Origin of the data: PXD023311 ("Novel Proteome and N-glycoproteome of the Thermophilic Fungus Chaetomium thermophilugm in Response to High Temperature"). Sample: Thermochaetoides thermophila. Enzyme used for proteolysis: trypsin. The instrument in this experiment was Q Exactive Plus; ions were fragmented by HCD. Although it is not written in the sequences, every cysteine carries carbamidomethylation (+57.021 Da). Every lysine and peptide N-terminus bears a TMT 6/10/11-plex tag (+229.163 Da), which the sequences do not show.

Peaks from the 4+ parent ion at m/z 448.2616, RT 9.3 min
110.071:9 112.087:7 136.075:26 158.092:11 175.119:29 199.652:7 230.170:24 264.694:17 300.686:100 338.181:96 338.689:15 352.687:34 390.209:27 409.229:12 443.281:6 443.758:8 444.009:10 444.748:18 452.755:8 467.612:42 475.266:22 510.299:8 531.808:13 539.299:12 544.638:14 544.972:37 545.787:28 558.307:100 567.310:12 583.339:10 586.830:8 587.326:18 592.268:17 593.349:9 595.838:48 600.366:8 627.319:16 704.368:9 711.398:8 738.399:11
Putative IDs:
- RVDQLKSDQSR 99%
Elemental formula: C69[13C]8H134N22[15N]2O24
Intensity explained: 46%
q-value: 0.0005
Species: Homo sapiens
Stretches of unproven order: R1-D3, S7-D8
Peaks accounted for: y1 175.12; y3 390.21; y5 592.27; y6^2 475.27; y7^2 531.81; y8^2 595.84; b3 600.37; b3^2 300.69; b8^3 467.61; b9^3 510.30; y1-17 158.09; y8-18^2 586.83; y8-17^2 587.33; b3-17 583.34; b4-17 711.40; prec-18^4 443.76; prec-17^4 444.01; immonium R-17 112.09; tag ion 230.17